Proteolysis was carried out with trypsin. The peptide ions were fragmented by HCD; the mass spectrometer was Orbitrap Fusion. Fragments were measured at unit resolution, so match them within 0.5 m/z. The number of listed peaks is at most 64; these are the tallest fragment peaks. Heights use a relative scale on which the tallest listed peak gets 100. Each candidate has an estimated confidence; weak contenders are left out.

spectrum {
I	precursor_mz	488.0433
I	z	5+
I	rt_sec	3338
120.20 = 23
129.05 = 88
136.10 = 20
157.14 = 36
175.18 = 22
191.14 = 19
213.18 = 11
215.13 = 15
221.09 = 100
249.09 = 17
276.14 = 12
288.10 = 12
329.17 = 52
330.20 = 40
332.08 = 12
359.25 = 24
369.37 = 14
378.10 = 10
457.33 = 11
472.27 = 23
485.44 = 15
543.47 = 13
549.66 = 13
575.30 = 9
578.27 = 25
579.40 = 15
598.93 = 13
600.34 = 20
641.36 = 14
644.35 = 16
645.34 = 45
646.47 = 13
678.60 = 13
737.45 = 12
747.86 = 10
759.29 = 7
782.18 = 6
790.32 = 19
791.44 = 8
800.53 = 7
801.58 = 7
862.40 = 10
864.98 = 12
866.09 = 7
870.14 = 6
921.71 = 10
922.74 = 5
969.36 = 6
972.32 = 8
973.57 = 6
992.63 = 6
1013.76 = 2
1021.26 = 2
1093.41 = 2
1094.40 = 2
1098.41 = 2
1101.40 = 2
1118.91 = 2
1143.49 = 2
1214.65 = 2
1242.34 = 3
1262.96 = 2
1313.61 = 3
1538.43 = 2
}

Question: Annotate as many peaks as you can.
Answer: 175.18 y1 +R | 288.10 y2 +L | 359.25 y3 +A | 472.27 y4 +L | 600.34 y5 +Q | 737.45 y6 +H | 369.37 y6²⁺ | 969.36 y8 +CE | 485.44 y8²⁺ | 678.60 y11²⁺ +EEK | 800.53 y13²⁺ +DE | 864.98 y14²⁺ +E | 921.71 y15²⁺ +I | 249.09 b2 +TF | 157.14 y1-H2O | 578.27 b5-NH3 | 221.09 a2 | 120.20 imm(F)

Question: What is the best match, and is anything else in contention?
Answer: TFAFKIEDEEEKCEHQLALR
ID confidence: firm